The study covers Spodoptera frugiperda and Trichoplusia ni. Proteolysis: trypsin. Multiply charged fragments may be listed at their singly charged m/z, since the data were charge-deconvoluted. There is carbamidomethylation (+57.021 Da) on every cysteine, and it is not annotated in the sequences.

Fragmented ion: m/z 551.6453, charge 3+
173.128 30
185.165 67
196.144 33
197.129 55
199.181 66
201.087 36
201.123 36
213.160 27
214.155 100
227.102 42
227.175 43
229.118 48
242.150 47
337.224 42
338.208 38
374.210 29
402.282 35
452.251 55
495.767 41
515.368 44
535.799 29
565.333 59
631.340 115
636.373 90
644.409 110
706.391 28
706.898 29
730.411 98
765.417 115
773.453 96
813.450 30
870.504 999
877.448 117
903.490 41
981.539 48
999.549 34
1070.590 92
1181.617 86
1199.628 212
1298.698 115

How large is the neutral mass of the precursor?
1651.914 Da [(m/z − 1.00728) × 3].

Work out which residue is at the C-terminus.
It is lysine (K).

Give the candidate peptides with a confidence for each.
1) QIIVEAEPEEIVRK: near certain

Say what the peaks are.
402.28 y3+
515.37 y4+
644.41 y5+
773.45 y6+
870.50 y7+
999.55 y8+
1070.59 y9+
535.80 y9++
1199.63 y10+
1298.70 y11+
706.39 y12++
242.15 b2+
981.54 y8-H2O+
1181.62 y10-H2O+
337.22 b3-H2O+
338.21 b3-NH3+
565.33 b5-H2O+
636.37 b6-H2O+
765.42 b7-H2O+
214.16 a2+
185.17 internal-IV-CO
199.18 internal-II-CO
201.09 internal-EA
201.12 internal-VE-CO
213.16 internal-IV
227.10 internal-EP
227.18 internal-II
229.12 internal-VE
706.90 y12++ isotope

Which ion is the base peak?
The signal at m/z 870.504 corresponds to y7+, namely the last 7 residues (PEEIVRK), charge 1+.

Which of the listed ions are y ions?
y3, y4, y5, y6, y7, y8, y9, y10, y11 and y12.

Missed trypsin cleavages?
1, on the C-terminal side of R13.

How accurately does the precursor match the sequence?
Referenced to the computed m/z of 551.6454, the error is -0.3 ppm.